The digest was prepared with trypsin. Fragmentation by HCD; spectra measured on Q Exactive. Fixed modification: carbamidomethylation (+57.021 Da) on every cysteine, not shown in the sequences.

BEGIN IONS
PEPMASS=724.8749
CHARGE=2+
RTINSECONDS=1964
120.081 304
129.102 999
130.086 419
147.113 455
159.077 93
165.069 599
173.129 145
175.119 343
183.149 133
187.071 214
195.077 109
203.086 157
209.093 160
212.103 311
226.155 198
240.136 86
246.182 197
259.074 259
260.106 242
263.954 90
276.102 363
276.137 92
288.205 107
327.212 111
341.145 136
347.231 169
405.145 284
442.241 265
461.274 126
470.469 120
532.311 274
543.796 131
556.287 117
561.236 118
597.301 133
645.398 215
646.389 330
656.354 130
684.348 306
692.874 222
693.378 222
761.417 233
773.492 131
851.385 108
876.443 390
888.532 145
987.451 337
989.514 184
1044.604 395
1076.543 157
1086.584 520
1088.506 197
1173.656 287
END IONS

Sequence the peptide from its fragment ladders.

The neutral mass is 1447.735 Da for the 2+ precursor at m/z 724.8749.

With water plus a proton (19.018) as the starting point, the y ladder from the C-terminus reads:
y1 147.113: +128.095 = K
y2 246.182: +99.069 = V
y3 347.231: +101.049 = T
y4 461.274: +114.043 = N
y5 532.311: +71.037 = A
y6 645.398: +113.087 = L/I
y7 773.492: +128.094 = K
y 1044.604: +271.112 = a gap (could be D + R, in either order)
y 1173.656: +129.052 = E
Subtract the last y ion from the whole peptide (MH+): 275.09 = a gap (could be M(+15.99) + Q, in either order)

The b-ion series, read from the N-terminus, with a start of 1.007 (one proton):
b2 276.102: +275.095 = a gap (could be M(+15.99) + Q, in either order)
b3 405.145: +129.043 = E
b 561.236: +156.091 = a gap (could be R, or G + V, in either order)

The complement of y 773.492 lies 115.02 from b 561.236: D

These singly charged ions give only part of the sequence: <gap 275.095>E<gap 156.091>DKLANTVK. Mass does not tell L from I, so L stands for either.

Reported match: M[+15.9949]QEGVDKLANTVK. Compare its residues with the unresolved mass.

275.095 = M[+15.9949]Q (calculated 275.094)
156.091 = GV (calculated 156.090)
Peptide mass: 1447.734 Da (calculated).

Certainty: almost certain, 99%
Labelled peaks: 147.113 y1 +K, 246.182 y2 +V, 347.231 y3 +T, 461.274 y4 +N, 532.311 y5 +A, 645.398 y6 +L, 773.492 y7 +K, 1044.604 y10 +GVD, 1173.656 y11 +E, 276.102 b2 +M[+15.9949]Q, 405.145 b3 +E, 561.236 b5 +GV, 129.102 y1-H2O, 130.086 y1-NH3, 212.103 b2-CH4SO, 259.074 b2-NH3, 341.145 b3-CH4SO, 692.874 parent-CH4SO 2+, 693.378 parent-CH4SO 2+ 13C